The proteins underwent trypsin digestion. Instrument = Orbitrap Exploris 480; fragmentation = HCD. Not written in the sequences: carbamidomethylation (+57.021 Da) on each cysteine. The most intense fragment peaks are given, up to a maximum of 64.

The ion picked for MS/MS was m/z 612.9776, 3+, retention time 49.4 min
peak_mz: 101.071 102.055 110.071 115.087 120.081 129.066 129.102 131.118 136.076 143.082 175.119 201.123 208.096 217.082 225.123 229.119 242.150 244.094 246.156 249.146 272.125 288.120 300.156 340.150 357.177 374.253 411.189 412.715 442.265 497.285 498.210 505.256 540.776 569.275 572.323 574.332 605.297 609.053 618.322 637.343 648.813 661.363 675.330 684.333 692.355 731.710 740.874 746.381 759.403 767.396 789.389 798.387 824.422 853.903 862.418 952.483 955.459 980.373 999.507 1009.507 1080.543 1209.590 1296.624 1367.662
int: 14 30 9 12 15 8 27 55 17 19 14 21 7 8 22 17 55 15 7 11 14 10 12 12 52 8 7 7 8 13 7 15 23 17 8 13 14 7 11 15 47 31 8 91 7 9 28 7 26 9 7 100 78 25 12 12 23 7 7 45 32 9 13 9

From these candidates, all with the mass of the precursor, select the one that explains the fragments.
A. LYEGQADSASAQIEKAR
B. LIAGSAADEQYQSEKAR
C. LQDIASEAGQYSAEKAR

Pick C, LQDIASEAGQYSAEKAR. Totals of matched b and y ions: 4 for A, 7 for B and 23 for C.

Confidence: confident, 99%
Interpreted peaks: y1 = 175.119, y2 = 246.156, y3 = 374.253, y5 = 574.332, y6 = 661.363, y7 = 824.422, y7 2+ = 412.715, y8 = 952.483, y9 = 1009.507, y9 2+ = 505.256, y10 = 1080.543, y10 2+ = 540.776, y11 = 1209.590, y11 2+ = 605.297, y12 = 1296.624, y12 2+ = 648.813, y13 = 1367.662, y13 2+ = 684.333, y14 2+ = 740.874, y15 2+ = 798.387, y16 2+ = 862.418, b2 = 242.150, b3 = 357.177, y13-H2O 2+ = 675.330, y15-H2O 2+ = 789.389, y16-NH3 2+ = 853.903, b2-NH3 = 225.123, b3-NH3 = 340.150, internal AG = 129.066, internal DI-CO = 201.123, internal SE = 217.082, internal DI = 229.119, internal QD = 244.094, internal ASE = 288.120, internal DIA = 300.156, imm Q = 101.071, imm E = 102.055, imm Y = 136.076